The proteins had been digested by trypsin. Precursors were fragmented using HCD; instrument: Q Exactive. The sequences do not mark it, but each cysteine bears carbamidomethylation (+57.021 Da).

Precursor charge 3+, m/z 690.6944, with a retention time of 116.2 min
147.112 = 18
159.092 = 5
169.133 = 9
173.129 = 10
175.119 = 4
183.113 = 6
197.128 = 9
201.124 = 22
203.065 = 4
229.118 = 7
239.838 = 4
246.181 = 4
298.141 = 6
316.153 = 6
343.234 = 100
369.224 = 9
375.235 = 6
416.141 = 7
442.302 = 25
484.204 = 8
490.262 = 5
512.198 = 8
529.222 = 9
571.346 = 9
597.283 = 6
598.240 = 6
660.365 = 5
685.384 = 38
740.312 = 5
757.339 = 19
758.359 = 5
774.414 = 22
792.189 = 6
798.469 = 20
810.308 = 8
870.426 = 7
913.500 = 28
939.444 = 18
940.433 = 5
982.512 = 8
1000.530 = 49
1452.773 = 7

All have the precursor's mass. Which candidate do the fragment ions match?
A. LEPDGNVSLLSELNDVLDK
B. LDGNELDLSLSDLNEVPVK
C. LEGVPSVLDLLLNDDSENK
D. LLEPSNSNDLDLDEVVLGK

The answer is B. Matched b and y ions: 1 for A, 13 for B, 1 for C and 1 for D.

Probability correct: 0.99
Assigned peaks: 343.23 (y3); 1000.53 (y9); 685.38 (y6); 913.50 (y8); 442.30 (y4); 201.12 (a2); 798.47 (y7); 757.34 (b7); 147.11 (y1); 939.44 (b9-H2O); 571.35 (y5); 197.13 (int(VP)); 529.22 (b5); 169.13 (int(VP-CO)); 512.20 (b5-NH3); 982.51 (y9-H2O); 416.14 (int(DGNE)); 229.12 (b2); 870.43 (b8); 940.43 (b9-NH3); 740.31 (b7-NH3); 203.07 (int(SD)); 246.18 (y2)